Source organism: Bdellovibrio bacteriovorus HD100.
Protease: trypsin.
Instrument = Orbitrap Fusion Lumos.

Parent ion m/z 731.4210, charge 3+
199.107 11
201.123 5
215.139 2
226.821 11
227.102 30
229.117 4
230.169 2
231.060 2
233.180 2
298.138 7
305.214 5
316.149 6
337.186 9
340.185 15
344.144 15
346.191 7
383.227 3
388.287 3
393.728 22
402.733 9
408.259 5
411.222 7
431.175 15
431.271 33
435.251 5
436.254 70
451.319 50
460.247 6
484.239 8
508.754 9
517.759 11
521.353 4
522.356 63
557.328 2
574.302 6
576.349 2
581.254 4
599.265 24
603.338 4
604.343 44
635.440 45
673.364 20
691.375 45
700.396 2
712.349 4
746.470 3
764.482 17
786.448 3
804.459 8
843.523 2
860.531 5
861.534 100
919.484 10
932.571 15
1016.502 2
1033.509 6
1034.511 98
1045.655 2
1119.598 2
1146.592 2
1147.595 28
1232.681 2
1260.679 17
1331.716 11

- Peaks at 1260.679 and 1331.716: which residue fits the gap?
  A gap of 71.037 fits alanine (A), residue mass 71.037.

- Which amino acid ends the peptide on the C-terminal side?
  The residue is lysine (K).

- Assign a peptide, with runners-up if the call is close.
  (+304.21)-MPASLDDLLAPELAK(+304.21) (0.99)

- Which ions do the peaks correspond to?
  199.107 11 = PE-CO internal
201.123 5 = SL internal
215.139 2 = ?
226.821 11 = ?
227.102 30 = PE internal
229.117 4 = LD internal
230.169 2 = ?
231.060 2 = DD internal
233.180 2 = ?
298.138 7 = APE internal
305.214 5 = tag ion
316.149 6 = SLD internal
337.186 9 = ?
340.185 15 = PEL internal
344.144 15 = LDD internal
346.191 7 = ?
383.227 3 = ?
388.287 3 = ?
393.728 22 = ?
402.733 9 = ?
408.259 5 = a1
411.222 7 = LAPE internal
431.175 15 = SLDD internal
431.271 33 = y5++
435.251 5 = ?
436.254 70 = b1
451.319 50 = y1
460.247 6 = ?
484.239 8 = PASLD internal
508.754 9 = ?
517.759 11 = ?
521.353 4 = ?
522.356 63 = y2
557.328 2 = ?
574.302 6 = ?
576.349 2 = a3
581.254 4 = ?
599.265 24 = PASLDD internal
603.338 4 = ?
604.343 44 = b3
635.440 45 = y3
673.364 20 = b4-H2O
691.375 45 = b4
700.396 2 = ?
712.349 4 = ?
746.470 3 = y4-H2O
764.482 17 = y4
786.448 3 = b5-H2O
804.459 8 = b5
843.523 2 = y5-H2O
860.531 5 = ?
861.534 100 = y5
919.484 10 = b6
932.571 15 = y6
1016.502 2 = b7-H2O
1033.509 6 = ?
1034.511 98 = b7
1045.655 2 = y7
1119.598 2 = a8
1146.592 2 = ?
1147.595 28 = b8
1232.681 2 = a9
1260.679 17 = b9
1331.716 11 = b10

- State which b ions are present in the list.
  b1, b3, b4, b5, b6, b7, b8, b9 and b10.